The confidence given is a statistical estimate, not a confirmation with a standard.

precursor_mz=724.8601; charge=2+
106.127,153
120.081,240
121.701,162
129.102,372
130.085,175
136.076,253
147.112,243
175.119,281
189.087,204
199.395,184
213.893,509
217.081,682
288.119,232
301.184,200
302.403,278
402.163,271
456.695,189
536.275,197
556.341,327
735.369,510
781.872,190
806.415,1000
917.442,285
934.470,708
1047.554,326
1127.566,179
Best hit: SEANLQAAQDFVR
Est. probability: 99%
Alternatives: -
Modified residues: none; Elemental formula: C61H97N19O22; Theoretical neutral mass: 1447.7056 Da; Explained intensity: 59%; Bond coverage: 8 of 12; Organism: Homo sapiens; Measured neutral mass: 1447.706 Da
Fragment assignments: y1 175.119 | y4 536.275 | y6 735.369 | y7 806.415 | y8 934.470 | y9 1047.554 | b2 217.081 | b3 288.119 | b4 402.163 | y8-NH3 917.442 | a2 189.087 | imm(F) 120.081

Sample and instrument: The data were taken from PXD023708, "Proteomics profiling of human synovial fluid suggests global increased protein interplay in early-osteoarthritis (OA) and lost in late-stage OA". The sample was prepared from Homo sapiens. Sample details: material: synovial fluid; clinical group: knee osteoarthritis. Proteolytic enzyme: trypsin. Spectra were acquired by HCD fragmentation; the instrument was Q Exactive HF-X.